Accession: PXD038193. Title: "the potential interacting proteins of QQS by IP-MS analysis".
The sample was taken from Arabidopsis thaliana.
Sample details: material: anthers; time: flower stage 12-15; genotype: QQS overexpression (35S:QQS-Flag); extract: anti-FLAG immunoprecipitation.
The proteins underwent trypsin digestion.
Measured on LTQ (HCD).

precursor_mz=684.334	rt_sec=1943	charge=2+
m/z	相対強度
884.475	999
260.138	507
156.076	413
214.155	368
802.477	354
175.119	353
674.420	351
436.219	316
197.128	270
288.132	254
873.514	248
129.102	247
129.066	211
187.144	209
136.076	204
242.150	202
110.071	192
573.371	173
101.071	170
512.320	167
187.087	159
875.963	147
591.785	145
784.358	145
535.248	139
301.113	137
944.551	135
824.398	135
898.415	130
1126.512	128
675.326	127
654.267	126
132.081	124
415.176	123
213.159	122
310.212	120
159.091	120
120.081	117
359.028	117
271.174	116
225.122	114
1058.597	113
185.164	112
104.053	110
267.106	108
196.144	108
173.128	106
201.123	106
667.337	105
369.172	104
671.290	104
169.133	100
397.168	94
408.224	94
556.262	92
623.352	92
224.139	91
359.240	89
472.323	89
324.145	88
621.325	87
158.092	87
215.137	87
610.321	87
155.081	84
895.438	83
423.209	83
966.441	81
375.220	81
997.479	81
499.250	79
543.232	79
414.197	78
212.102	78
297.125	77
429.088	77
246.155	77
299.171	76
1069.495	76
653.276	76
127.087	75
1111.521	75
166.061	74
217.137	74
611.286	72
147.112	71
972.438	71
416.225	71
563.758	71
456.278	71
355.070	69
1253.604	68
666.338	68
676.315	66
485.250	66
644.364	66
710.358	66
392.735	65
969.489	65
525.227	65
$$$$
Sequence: QLGPGMIQQMQH (99%)
Calculated monoisotopic mass: 1366.6486 Da
Explained intensity: 25%
Residues the ladder does not order: Q1-L2, G5-I7, M10-Q11
Marked peaks: 156.08 = y1 | 415.18 = y3 | 543.23 = y4 | 671.29 = y5 | 972.44 = y8 | 1069.50 = y9 | 535.25 = y9^2+ | 1126.51 = y10 | 563.76 = y10^2+ | 242.15 = b2 | 299.17 = b3 | 267.11 = y2-NH3 | 397.17 = y3-H2O | 654.27 = y5-NH3 | 224.14 = b2-H2O | 225.12 = b2-NH3 | 436.22 = b5-NH3 | 101.07 = a1 | 214.16 = a2 | 271.17 = a3 | 675.33 = prec-H2O^2+ | 212.10 = int(GPG) | 104.05 = Imm-M | 110.07 = Imm-H